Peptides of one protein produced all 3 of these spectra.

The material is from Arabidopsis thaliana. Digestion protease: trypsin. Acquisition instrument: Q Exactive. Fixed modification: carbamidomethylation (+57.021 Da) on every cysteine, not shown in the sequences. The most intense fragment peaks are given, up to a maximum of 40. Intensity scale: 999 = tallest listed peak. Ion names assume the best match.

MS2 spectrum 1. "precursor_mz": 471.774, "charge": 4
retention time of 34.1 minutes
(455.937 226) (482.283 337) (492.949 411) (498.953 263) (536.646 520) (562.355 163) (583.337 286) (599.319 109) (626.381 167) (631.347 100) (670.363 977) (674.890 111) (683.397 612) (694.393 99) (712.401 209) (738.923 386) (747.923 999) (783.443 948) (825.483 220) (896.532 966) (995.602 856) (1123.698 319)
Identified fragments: 482.283: y4, 583.337: y5 +T, 670.363: y6 +S, 783.443: y7 +L, 896.532: y8 +I, 995.602: y9 +V, 1123.698: y10 +K, 562.355: y10++, 626.381: y12++ +GA, 683.397: y13++ +N, 455.937: y13+++, 747.923: y14++ +E, 498.953: y14+++, 536.646: y15+++ +I, 674.890: y13-NH3++, 738.923: y14-H2O++
Shortlist:
* YLIENGAKVILSTHLGR	99%

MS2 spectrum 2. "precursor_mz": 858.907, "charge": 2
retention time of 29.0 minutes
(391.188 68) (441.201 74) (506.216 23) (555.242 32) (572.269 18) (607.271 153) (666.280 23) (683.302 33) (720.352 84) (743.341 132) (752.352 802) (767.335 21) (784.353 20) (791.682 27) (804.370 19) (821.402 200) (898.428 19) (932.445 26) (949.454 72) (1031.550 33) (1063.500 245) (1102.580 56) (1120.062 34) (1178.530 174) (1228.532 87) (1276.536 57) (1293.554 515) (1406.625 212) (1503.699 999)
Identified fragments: 391.188: y3 +DTR, 506.216: y4 +D, 607.271: y5 +T, 720.352: y6 +I, 821.402: y7 +T, 949.454: y8 +Q, 1063.500: y9 +N, 1178.530: y10 +D, 1293.554: y11 +D, 1406.625: y12 +L, 1503.699: y13 +P, 752.352: y13++, 804.370: y7-NH3, 932.445: y8-NH3, 1276.536: y11-NH3, 743.341: y13-H2O++, 441.201: internal PLDD, 555.242: internal PLDDN, 683.302: internal PLDDNQ
Shortlist:
* NVPLDDNQTITDDTR	99%

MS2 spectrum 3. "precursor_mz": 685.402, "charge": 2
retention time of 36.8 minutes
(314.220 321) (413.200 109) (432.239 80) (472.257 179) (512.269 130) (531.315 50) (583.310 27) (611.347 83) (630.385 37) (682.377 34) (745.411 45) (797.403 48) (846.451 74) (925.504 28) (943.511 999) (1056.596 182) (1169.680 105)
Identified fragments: 531.315: y5, 630.385: y6 +V, 745.411: y7 +D, 846.451: y8 +T, 943.511: y9 +P, 472.257: y9++, 1056.596: y10 +L, 1169.680: y11 +L, 925.504: y9-H2O, 512.269: internal PTDVV
Shortlist:
* SLLLPTDVVVADK	99%

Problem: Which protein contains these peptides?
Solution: Phosphoglycerate kinase 1, chloroplastic (PGK1, Q9LD57).

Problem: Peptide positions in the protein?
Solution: NVPLDDNQTITDDTR (102-116), YLIENGAKVILSTHLGR (126-142), SLLLPTDVVVADK (339-351).

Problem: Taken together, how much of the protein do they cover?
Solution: Coverage: 45 of 481 residues, 9%.